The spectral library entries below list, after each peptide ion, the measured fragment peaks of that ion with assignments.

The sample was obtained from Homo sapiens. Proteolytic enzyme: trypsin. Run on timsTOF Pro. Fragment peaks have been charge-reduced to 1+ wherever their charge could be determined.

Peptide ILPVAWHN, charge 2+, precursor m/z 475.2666
258.086	25	?
269.651	51	?
270.118	112	y2
282.094	27	?
282.155	24	?
282.661	45	?
306.147	80	?
309.137	44	?
324.141	14	?
339.183	20	?
353.201	28	?
366.621	23	?
375.103	25	?
379.199	27	?
395.186	37	?
401.630	43	?
406.168	30	?
406.228	35	?
419.222	29	?
425.264	33	?
453.162	28	?
456.198	104	y3
467.210	44	?
493.208	31	?
494.257	90	?
497.277	35	?
509.224	71	y4-18
511.217	29	?
520.278	80	?
523.254	31	?
527.234	407	y4
563.309	105	?
567.930	44	?
609.322	56	?
626.304	97	y5
628.296	32	?
634.307	21	?
643.415	29	?
655.345	50	?
659.352	23	?
660.336	40	?
669.342	26	?
671.354	26	?
706.349	39	?
723.358	999	y6
725.355	94	?
733.411	27	?
752.360	20	?
754.359	28	?
760.354	21	?
771.321	22	?
775.389	24	?
779.420	33	?
803.337	39	?
803.467	18	?
830.386	45	?
850.416	11	?
P(correct): 0.99

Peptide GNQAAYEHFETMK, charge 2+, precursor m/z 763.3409
278.153	28	y2
300.128	107	b3
309.117	24	?
326.145	31	?
337.115	21	?
354.140	42	b4-17
371.165	107	b4
379.200	62	y3
397.179	27	?
408.150	43	?
413.179	21	?
414.208	19	a5
417.175	29	?
425.176	53	b5-17
430.174	17	YEH internal
435.188	25	AAYE internal
442.203	64	b5
508.241	72	y4
515.221	17	HFET internal
543.220	46	EHFE internal
565.196	32	?
588.241	27	b6-17
588.307	16	?
605.267	26	b6
646.262	20	?
655.311	166	y5
706.281	29	?
716.369	30	?
734.310	20	b7
792.372	212	y6
807.331	27	?
843.376	24	a8
848.361	28	?
871.370	46	b8
879.431	24	?
903.407	46	y7-18
921.415	188	y7
936.455	63	?
949.412	21	?
1009.416	17	?
1018.433	23	b9
1023.491	72	?
1080.448	17	?
1084.480	297	y8
1094.528	81	?
1137.508	20	y9-18
1147.487	48	b10
1155.517	401	y9
1226.554	240	y10
1230.524	19	b11-18
1248.533	55	b11
1319.580	28	?
1336.591	209	y11-18
1354.612	148	y11
1365.574	18	?
1433.598	52	?
1462.605	28	?
1468.649	52	y12
1473.615	18	?
1479.621	54	?
1490.640	79	?
1508.658	250	?
1525.678	999	precursor
1529.738	203	?
P(correct): 0.99

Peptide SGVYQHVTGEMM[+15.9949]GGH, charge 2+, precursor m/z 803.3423
270.117	23	y3
292.129	21	?
295.103	15	?
326.185	13	?
338.180	16	?
353.161	23	?
393.153	14	?
406.196	15	?
407.191	16	b4
417.154	16	y4
423.242	12	?
452.701	13	?
458.246	12	?
476.261	24	?
485.199	28	?
535.250	57	b5
538.749	20	?
539.300	12	?
540.264	21	?
548.202	25	y5
597.305	16	?
626.329	17	?
627.281	14	?
642.278	20	?
644.321	19	?
653.749	21	?
670.259	23	y7-64
673.320	50	?
674.275	15	?
679.368	21	?
691.315	18	?
704.330	14	?
720.350	22	?
729.763	22	?
734.260	106	y7
746.370	16	?
760.300	34	?
767.312	20	?
767.417	21	?
772.377	19	?
780.346	30	?
794.326	103	precursor-18^2
805.331	16	?
835.304	86	y8
853.409	20	?
870.379	24	y9-64
890.294	14	?
929.453	12	b9
934.370	71	y9
936.389	16	?
938.676	14	?
980.529	21	?
1044.426	13	?
1058.482	15	b10
1071.448	42	y10
1089.510	23	?
1200.525	21	?
1210.499	12	?
1251.634	20	?
1256.090	16	?
1523.667	59	?
1541.687	193	?
1604.818	196	?
1605.684	999	precursor
P(correct): 0.90
Alternatives: SGVYQHVTGEM[+15.9949]MGGH (0.05)

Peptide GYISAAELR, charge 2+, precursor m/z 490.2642
215.122	13	?
259.143	22	?
263.149	31	?
272.121	19	?
272.181	15	?
288.200	128	y2
290.212	16	?
316.127	22	?
324.192	15	?
329.143	17	?
334.178	34	b3
359.187	15	?
367.200	18	?
371.210	24	y7-18^2
387.208	16	?
402.205	17	?
403.224	50	?
417.212	18	?
417.251	14	y3
418.212	19	?
435.257	30	?
446.256	16	?
459.232	17	?
488.282	140	y4
503.290	18	?
507.281	29	?
516.306	16	?
517.299	19	?
542.290	19	y5-17
559.317	244	y5
570.306	16	?
583.263	21	?
586.251	15	?
586.331	18	?
605.313	18	?
625.301	28	?
633.345	33	?
640.278	30	?
640.390	17	?
642.329	23	?
646.353	999	y6
647.276	22	?
687.417	38	?
702.306	18	?
717.321	33	?
718.322	51	?
734.357	24	?
735.353	38	?
743.328	20	?
744.727	18	?
751.404	18	?
759.436	229	y7
761.424	21	?
769.339	15	?
792.318	11	?
795.413	13	?
869.372	13	?
1031.536	17	?
P(correct): 0.99

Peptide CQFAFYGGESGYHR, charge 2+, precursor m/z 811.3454
220.104	58	?
232.075	222	b2
286.150	111	?
304.111	72	?
322.149	56	?
334.119	61	?
351.154	115	a3
357.140	96	?
361.131	66	b3-18
368.157	88	?
370.155	148	?
379.140	564	b3
379.199	124	?
440.233	54	?
450.184	378	b4
459.216	71	?
473.240	99	?
475.245	103	y3
478.208	126	?
487.182	82	?
489.172	83	?
498.245	100	?
503.265	88	?
509.200	76	?
528.228	102	?
542.205	69	?
566.298	104	?
568.209	69	?
569.250	225	?
580.225	149	b5-17
595.236	56	?
619.296	281	y5
649.280	121	?
651.280	133	?
680.274	72	?
696.817	100	?
697.339	82	?
707.249	89	?
709.285	54	?
715.276	62	b13-18^2
756.365	64	?
761.857	84	?
764.857	69	?
775.341	76	?
781.355	128	?
791.413	64	?
805.362	74	y7
806.360	167	?
809.411	54	?
846.345	113	?
862.383	999	y8
971.546	55	?
977.434	80	?
984.385	78	?
1025.448	670	y9
1026.434	151	?
1069.442	138	?
1153.568	77	?
1172.514	577	y10
1174.529	92	?
1243.559	190	y11
1244.541	97	?
1245.572	128	?
1621.704	296	?
P(correct): 0.99